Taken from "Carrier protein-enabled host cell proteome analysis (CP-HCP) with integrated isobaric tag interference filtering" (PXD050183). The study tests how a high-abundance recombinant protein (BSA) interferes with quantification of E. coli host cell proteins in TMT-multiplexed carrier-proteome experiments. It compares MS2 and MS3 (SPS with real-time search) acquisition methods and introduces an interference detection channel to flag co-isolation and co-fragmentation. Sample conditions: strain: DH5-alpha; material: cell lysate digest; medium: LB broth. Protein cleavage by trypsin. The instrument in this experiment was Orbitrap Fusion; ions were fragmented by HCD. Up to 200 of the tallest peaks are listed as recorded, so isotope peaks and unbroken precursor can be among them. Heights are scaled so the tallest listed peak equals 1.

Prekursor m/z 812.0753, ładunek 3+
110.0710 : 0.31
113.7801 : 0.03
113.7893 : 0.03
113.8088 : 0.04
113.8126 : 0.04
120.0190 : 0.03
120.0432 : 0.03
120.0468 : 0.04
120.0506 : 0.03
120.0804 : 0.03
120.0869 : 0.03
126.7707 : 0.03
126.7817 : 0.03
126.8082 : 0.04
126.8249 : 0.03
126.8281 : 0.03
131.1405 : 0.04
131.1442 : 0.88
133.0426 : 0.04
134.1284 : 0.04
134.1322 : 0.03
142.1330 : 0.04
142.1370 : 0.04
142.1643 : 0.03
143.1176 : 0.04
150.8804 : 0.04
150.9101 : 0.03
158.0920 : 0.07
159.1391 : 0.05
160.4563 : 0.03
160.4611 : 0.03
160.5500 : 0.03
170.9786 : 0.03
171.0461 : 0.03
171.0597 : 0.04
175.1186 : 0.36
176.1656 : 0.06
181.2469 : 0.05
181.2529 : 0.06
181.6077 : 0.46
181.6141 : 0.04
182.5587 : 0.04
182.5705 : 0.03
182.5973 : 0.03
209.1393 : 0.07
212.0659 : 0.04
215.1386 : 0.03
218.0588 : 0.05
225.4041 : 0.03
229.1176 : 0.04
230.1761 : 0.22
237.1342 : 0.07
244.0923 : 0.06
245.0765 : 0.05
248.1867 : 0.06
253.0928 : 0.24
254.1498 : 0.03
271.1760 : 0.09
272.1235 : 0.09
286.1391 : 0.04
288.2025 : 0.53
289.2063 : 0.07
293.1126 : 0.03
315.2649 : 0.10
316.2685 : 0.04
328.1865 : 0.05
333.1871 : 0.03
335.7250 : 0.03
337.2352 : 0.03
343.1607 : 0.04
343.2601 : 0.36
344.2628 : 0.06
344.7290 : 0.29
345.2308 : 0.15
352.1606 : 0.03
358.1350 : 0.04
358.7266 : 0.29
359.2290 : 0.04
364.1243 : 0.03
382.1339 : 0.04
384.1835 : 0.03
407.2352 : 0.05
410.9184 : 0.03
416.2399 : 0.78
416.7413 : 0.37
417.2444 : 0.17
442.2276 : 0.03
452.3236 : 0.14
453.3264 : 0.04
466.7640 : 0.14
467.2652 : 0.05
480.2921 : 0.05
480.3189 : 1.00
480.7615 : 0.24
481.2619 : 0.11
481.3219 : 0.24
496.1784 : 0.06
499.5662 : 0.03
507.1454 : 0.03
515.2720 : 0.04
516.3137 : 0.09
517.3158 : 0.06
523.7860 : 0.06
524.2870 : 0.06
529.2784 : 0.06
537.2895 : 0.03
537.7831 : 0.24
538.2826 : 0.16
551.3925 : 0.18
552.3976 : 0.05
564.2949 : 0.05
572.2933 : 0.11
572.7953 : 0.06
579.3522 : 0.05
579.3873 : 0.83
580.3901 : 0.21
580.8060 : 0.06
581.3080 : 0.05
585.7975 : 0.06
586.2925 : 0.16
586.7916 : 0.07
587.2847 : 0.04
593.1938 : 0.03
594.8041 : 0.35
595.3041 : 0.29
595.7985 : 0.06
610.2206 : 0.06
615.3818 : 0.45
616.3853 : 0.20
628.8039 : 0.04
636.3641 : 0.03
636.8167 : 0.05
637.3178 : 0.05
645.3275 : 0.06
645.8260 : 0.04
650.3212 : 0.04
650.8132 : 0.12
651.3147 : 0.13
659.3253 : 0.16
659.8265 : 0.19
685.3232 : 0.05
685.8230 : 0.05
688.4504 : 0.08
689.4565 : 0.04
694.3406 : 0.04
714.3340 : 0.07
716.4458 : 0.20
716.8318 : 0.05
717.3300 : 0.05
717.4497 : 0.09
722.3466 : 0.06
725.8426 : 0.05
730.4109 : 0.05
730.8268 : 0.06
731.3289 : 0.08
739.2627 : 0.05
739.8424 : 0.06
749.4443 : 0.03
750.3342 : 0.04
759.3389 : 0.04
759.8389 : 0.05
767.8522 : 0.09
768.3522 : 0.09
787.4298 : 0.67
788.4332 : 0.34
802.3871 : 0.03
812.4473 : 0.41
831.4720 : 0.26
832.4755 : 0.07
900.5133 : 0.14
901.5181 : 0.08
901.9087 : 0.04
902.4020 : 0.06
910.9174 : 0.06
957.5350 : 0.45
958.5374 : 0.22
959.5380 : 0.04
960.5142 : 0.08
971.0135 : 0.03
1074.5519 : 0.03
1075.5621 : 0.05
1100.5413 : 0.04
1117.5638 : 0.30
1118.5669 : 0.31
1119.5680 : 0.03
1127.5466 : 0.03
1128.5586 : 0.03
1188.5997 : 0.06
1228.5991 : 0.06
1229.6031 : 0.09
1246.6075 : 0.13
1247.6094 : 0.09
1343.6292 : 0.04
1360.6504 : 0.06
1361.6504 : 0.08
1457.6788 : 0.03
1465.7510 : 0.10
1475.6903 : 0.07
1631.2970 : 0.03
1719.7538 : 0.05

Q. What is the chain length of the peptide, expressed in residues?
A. The peptide has 19 residues.

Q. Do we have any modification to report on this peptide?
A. Yes. Modification entry: a TMT 6/10/11-plex tag on the N-terminus and carbamidomethylation on C10.

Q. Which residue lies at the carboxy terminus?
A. R, that is, arginine.

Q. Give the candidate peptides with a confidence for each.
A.
#1 [TMT6plex]-LHVHDENNEC[Carbamidomethyl]GIGDVVEIR | 99%

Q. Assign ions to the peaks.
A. 480.3189 is b2+, 131.1442 is tag reporter, 579.3873 is b3+, 416.2399 is b5++, 787.4298 is y7+, 288.2025 is y2+, 615.3818 is y5+, 957.5350 is y9+, 416.7413 is b5++ isotope, 175.1186 is y1+, 343.2601 is b1+, 594.8041 is b8++, 788.4332 is y7+ isotope, 1118.5669 is y10+ isotope, 110.0710 is imm. H, 1117.5638 is y10+, 358.7266 is b4++, 595.3041 is b8++ isotope, 831.4720 is b5+, 537.7831 is b7++, 481.3219 is b2+ isotope, 253.0928 is int. HD, 480.7615 is b6++, 958.5374 is y9+ isotope, 580.3901 is b3+ isotope, 716.4458 is b4+, 616.3853 is y5+ isotope, 659.8265 is b9++ isotope, 551.3925 is a3+, 417.2444 is b5++ 2nd isotope, 586.2925 is b8-NH3++, 538.2826 is b7++ isotope, 659.3253 is b9++, 452.3236 is a2+, 900.5133 is y8+, 651.3147 is b9-NH3++ isotope, 1246.6075 is y11+, 650.8132 is b9-NH3++, 481.2619 is b6++ isotope, 315.2649 is a1+, 1247.6094 is y11+ isotope, 272.1235 is int. GDV, 768.3522 is b11++ isotope, 717.4497 is b4+ isotope, 271.1760 is y2-NH3+, 1229.6031 is y11-NH3+, 516.3137 is y4+, 767.8522 is b11++, 1361.6504 is y12+ isotope, 731.3289 is b10-NH3++ isotope, 901.5181 is y8+ isotope, 688.4504 is a4+, 960.5142 is b6+, 289.2063 is y2+ isotope, 209.1393 is int. HV-CO, 832.4755 is b5+ isotope, 158.0920 is y1-NH3+, 237.1342 is int. HV, 586.7916 is b8-NH3++ isotope, 1228.5991 is y11-H2O+, 529.2784 is b7-NH3++, 496.1784 is int. HDEN, 244.0923 is int. EN, 1360.6504 is y12+, 730.8268 is b10-NH3++, 517.3158 is y4+ isotope, 585.7975 is b8-H2O++, 1188.5997 is b8+, 344.2628 is b1+ isotope, 407.2352 is b5-H2O++, 730.4109 is y6+, 552.3976 is a3+ isotope, 328.1865 is int. VVE, 218.0588 is int. C[Carbamidomethyl]G, 245.0765 is int. DE, 759.8389 is b11-NH3++ isotope, 1343.6292 is y12-NH3+, 453.3264 is a2+ isotope, 359.2290 is b4++ isotope, 759.3389 is b11-NH3++, 901.9087 is b14-NH3++, 343.1607 is int. GIGD, 689.4565 is a4+ isotope, 229.1176 is int. VE, 358.1350 is int. ENN, 131.1405 is tag reporter, 959.5380 is y9+ 2nd isotope, 650.3212 is b9-H2O++, 133.0426 is imm. C(cam), 1100.5413 is y10-NH3+, 286.1391 is int. IGD, 382.1339 is int. HDE, 316.2685 is a1+ isotope, 364.1243 is int. HDE-H2O, 1074.5519 is b7+, 1457.6788 is y13-NH3+, 802.3871 is y14++, 1119.5680 is y10+ 2nd isotope, 352.1606 is int. VHD

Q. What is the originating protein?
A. Small ribosomal subunit protein uS17 (rpsQ, P0AG65), residues 44 to 62.

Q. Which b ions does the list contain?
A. b1, b2, b3, b4, b5, b6, b7, b8, b9 and b11.

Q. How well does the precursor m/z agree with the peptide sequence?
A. The calculated m/z is 812.0709, so the error is +5.4 ppm.